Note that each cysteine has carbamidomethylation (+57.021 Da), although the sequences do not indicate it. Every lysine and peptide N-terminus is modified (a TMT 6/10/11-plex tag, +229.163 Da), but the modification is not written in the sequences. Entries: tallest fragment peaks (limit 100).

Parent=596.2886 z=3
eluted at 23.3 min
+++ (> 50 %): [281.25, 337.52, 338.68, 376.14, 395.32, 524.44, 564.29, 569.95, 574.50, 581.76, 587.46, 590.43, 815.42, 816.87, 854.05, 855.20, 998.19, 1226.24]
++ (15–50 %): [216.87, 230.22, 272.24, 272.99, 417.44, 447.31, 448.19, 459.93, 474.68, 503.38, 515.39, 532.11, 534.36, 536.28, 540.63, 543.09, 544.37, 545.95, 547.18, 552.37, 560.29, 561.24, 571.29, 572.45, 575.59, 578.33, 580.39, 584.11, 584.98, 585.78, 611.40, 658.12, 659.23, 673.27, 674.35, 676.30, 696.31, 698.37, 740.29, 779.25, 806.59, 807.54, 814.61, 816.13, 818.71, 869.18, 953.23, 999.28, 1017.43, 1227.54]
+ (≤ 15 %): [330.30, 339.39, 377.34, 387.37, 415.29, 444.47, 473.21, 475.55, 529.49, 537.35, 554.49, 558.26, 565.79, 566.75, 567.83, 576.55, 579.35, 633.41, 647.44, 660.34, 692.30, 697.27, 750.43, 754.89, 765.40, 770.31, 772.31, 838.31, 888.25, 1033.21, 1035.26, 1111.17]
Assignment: SMYEEEIN[+0.9840]ETRR 99%
Elemental formula: C71[13C]4H120N19[15N]O28S; Monoisotopic mass: 1785.8406 Da; Cleavages seen: 7 of 11; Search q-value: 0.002; From protein: Lamin-B1 (LMNB1, P20700); Organism: Homo sapiens; Observed mass: 1785.844 Da; Residues whose order the peaks leave open: S1-M2, Y3-E4, E9-R11
Assigned peaks: y5^2 (338.68); y6^2 (395.32); b2 (448.19); y7^2 (459.93); y8^2 (524.44); y4-H2O (543.09); y4 (561.24); p-H2O^3 (590.43); y5-H2O (658.12); y5 (676.30); b4 (740.29); b11^2 (806.59); b5 (869.18); b6 (998.19); b6 M+1 (999.28); b8 (1226.24)

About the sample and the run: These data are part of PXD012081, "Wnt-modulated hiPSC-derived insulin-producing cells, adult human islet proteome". Sample: Homo sapiens. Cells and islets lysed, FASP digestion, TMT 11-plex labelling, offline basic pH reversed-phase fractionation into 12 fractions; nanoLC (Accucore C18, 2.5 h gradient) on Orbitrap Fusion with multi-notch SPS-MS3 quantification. Proteolysis: trypsin. Instrument: Orbitrap Fusion, CID. Low-resolution MS/MS; allow 0.5 m/z on fragment masses.